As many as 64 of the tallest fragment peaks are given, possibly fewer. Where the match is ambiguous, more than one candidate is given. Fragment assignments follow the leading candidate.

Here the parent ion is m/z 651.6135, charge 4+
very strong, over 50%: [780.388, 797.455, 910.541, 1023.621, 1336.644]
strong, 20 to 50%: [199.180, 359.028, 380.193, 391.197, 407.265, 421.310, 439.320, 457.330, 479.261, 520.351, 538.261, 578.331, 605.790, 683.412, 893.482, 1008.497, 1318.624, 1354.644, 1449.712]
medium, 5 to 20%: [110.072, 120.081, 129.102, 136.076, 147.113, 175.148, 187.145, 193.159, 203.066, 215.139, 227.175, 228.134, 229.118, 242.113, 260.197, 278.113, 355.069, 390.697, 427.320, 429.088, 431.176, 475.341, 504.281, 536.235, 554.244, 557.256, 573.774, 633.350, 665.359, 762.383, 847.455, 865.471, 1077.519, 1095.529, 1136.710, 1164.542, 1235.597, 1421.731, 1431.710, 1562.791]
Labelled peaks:
147.113  y1
260.197  y2
407.265  y3
520.351  y4
683.412  y5
797.455  y6
910.541  y7
1023.621  y8
1136.710  y9
380.193  b3
479.261  b4
578.331  b5
665.359  b6
780.388  b7
390.697  b7^2
1008.497  b9
1095.529  b10
1354.644  b13
847.455  b16^2
129.102  y1-H2O
762.383  b7-H2O
1077.519  b10-H2O
1164.542  b11-H2O
1235.597  b12-H2O
1336.644  b13-H2O
1449.712  b14-H2O
1562.791  b15-H2O
215.139  a2
199.180  int(LI-CO)
203.066  int(SD)
227.175  int(LI)
228.134  int(IN)
229.118  int(DL)
278.113  int(NY)
391.197  int(INY)
431.176  int(SDLD)
504.281  int(LINY)
538.261  int(NYIF)
110.072  imm(H)
120.081  imm(F)
136.076  imm(Y)
First choice: IEHVVSDLDSSATLILINYIFLK
Confidence: 0.50
Other contenders: LEHVVSDLDSSATLILINYIFLK 0.50
The sequence fits with Ile and with Leu.
Observed mass: 2602.425 Da

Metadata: Source organism: Mus musculus. Digestion of the proteins employed trypsin. The peptides were measured on Q Exactive.